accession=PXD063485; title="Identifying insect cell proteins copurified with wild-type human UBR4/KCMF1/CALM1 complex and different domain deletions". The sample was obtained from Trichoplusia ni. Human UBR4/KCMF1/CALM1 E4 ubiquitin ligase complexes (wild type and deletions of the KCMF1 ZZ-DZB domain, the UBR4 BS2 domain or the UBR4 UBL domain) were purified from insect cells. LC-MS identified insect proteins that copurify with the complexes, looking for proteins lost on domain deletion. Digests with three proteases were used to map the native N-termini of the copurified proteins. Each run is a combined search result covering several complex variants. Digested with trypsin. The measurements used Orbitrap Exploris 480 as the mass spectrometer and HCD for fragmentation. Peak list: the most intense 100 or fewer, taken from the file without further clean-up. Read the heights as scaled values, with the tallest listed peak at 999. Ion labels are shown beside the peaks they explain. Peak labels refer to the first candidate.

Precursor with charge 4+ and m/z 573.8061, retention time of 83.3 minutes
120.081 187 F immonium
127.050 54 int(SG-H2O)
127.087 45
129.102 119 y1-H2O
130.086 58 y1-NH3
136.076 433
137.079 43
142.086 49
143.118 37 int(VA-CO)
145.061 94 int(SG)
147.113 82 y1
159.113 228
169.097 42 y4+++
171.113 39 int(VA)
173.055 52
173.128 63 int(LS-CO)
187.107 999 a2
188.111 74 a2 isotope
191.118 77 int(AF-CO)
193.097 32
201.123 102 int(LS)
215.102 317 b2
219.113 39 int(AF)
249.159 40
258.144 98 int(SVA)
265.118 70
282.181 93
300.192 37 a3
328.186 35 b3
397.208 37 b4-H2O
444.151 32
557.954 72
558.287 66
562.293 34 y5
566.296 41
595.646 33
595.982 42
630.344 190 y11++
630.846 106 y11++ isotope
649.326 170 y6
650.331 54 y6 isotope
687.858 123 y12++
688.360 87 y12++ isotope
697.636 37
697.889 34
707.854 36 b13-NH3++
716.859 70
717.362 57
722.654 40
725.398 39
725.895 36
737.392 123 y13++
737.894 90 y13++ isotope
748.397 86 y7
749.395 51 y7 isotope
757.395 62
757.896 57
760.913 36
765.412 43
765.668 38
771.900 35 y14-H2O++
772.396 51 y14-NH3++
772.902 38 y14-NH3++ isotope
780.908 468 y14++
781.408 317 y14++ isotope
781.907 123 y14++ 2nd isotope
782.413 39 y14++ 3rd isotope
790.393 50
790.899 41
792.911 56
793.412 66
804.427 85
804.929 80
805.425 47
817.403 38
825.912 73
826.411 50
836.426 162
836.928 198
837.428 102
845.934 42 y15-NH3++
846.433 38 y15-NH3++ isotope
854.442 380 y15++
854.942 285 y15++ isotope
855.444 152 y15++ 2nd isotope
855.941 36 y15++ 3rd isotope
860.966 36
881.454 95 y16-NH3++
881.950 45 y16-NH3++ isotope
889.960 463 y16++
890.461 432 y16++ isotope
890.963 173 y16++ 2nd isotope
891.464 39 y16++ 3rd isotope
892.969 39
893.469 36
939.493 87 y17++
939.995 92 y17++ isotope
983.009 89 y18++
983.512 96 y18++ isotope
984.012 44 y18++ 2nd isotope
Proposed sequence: DVLSVAFSVDNRQIVSGSRDK
Confidence in the match: firm, 99%
Next best: none in contention
PTMs: none; Molecular formula: C97H162N30O34; Calculated monoisotopic mass: 2291.1870 Da; Intensity explained: 71%; Bond coverage: 14 of 20; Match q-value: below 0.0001; Species: Trichoplusia ni